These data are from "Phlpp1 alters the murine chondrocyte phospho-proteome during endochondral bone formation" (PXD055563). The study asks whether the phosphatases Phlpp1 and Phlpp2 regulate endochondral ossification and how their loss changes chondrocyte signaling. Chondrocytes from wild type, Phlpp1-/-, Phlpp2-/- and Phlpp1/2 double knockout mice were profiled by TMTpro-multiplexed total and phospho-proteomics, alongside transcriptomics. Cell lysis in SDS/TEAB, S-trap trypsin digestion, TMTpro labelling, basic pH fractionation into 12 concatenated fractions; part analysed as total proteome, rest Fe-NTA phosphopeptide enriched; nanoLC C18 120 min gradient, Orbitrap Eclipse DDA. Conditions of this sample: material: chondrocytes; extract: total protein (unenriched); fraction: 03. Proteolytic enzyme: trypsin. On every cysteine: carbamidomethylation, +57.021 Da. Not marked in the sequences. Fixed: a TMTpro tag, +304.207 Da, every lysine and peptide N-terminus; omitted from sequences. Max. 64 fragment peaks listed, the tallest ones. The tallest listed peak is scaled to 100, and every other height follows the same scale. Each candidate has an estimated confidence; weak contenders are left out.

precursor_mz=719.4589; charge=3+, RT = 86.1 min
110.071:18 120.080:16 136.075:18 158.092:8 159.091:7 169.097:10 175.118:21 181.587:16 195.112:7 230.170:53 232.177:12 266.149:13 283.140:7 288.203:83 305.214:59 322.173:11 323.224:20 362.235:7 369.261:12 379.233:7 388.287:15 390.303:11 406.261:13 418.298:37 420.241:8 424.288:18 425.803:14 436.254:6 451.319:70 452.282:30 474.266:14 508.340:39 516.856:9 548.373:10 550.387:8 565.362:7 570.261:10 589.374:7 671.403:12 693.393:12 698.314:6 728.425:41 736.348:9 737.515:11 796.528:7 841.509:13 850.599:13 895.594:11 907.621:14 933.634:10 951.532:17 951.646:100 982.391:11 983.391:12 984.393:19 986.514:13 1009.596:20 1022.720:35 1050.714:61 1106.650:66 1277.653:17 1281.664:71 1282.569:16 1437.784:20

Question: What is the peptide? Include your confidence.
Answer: KLTVPPALGYGK
Confidence: 0.99

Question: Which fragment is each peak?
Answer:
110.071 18 ?
120.080 16 ?
136.075 18 immonium Y
158.092 8 ?
159.091 7 ?
169.097 10 ?
175.118 21 ?
181.587 16 ?
195.112 7 ?
230.170 53 ?
232.177 12 ?
266.149 13 int PPA
283.140 7 ?
288.203 83 ?
305.214 59 tag ion
322.173 11 ?
323.224 20 ?
362.235 7 ?
369.261 12 b1++
379.233 7 int PPAL
388.287 15 ?
390.303 11 ?
406.261 13 ?
418.298 37 ?
420.241 8 ?
424.288 18 ?
425.803 14 b2++
436.254 6 int PPALG
451.319 70 y1
452.282 30 ?
474.266 14 ?
508.340 39 y2
516.856 9 b4-H2O++
548.373 10 ?
550.387 8 ?
565.362 7 ?
570.261 10 ?
589.374 7 ?
671.403 12 y3
693.393 12 ?
698.314 6 ?
728.425 41 y4
736.348 9 ?
737.515 11 b1
796.528 7 ?
841.509 13 y5
850.599 13 b2
895.594 11 ?
907.621 14 ?
933.634 10 b3-H2O
951.532 17 ?
951.646 100 b3
982.391 11 ?
983.391 12 ?
984.393 19 ?
986.514 13 ?
1009.596 20 y7
1022.720 35 a4
1050.714 61 b4
1106.650 66 y8
1277.653 17 ?
1281.664 71 ?
1282.569 16 ?
1437.784 20 ?

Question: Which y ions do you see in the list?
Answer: y1, y2, y3, y4, y5, y7 and y8.

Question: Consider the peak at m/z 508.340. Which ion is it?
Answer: Identity of m/z 508.340: y2 - the last 2 residues (GK), charge 1+.

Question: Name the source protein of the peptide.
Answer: Peptidyl-prolyl cis-trans isomerase FKBP14 (Fkbp14, P59024), residues 102 to 113.

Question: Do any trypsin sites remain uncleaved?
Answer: Yes, 1; the enzyme did not cut after K1.